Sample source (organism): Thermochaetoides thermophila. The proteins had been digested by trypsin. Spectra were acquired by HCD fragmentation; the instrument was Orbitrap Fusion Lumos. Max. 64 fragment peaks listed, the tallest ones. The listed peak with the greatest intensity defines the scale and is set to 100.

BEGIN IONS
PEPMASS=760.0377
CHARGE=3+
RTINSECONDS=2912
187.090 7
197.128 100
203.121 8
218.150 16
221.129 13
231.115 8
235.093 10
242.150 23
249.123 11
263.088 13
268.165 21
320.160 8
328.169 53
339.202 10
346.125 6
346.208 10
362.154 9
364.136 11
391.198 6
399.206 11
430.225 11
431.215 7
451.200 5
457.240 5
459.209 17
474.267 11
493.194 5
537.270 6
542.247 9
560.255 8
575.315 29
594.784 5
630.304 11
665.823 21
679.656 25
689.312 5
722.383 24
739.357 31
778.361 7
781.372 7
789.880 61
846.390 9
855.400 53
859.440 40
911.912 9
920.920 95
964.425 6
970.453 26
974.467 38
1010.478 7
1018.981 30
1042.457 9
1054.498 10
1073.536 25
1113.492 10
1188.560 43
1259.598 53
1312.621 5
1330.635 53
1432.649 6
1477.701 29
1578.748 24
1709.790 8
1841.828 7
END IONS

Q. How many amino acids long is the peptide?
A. It has 21 residues.

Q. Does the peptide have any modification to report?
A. No, there is none to report.

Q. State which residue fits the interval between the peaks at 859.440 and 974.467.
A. A difference of 115.027 is observed; it matches aspartate (D), residue mass 115.027.

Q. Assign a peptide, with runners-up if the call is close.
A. VAAPVMMTFAADVDHFTQQAK
Match probability: 0.99
Next best: none close

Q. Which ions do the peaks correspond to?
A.
* 218.150 = y2
* 346.208 = y3
* 474.267 = y4
* 575.315 = y5
* 722.383 = y6
* 859.440 = y7
* 430.225 = y7^2+
* 974.467 = y8
* 1073.536 = y9
* 537.270 = y9^2+
* 1188.560 = y10
* 594.784 = y10^2+
* 1259.598 = y11
* 630.304 = y11^2+
* 1330.635 = y12
* 665.823 = y12^2+
* 1477.701 = y13
* 739.357 = y13^2+
* 1578.748 = y14
* 789.880 = y14^2+
* 1709.790 = y15
* 855.400 = y15^2+
* 920.920 = y16^2+
* 970.453 = y17^2+
* 1018.981 = y18^2+
* 679.656 = y18^3+
* 1054.498 = y19^2+
* 242.150 = b3
* 339.202 = b4
* 457.240 = y4-17
* 1312.621 = y12-18
* 781.372 = y14-17^2+
* 846.390 = y15-18^2+
* 911.912 = y16-18^2+
* 197.128 = int(PV)
* 203.121 = int(VM-28)
* 221.129 = int(TF-28)
* 231.115 = int(VM)
* 235.093 = int(MM-28)
* 249.123 = int(TF)
* 263.088 = int(MM)
* 268.165 = int(APV)
* 320.160 = int(TFA)
* 328.169 = int(PVM)
* 346.125 = int(MMT-18)
* 362.154 = int(VMM)
* 364.136 = int(MMT)
* 391.198 = int(TFAA)
* 399.206 = int(APVM)
* 451.200 = int(MTFA)
* 459.209 = int(PVMM)
* 560.255 = int(PVMMT)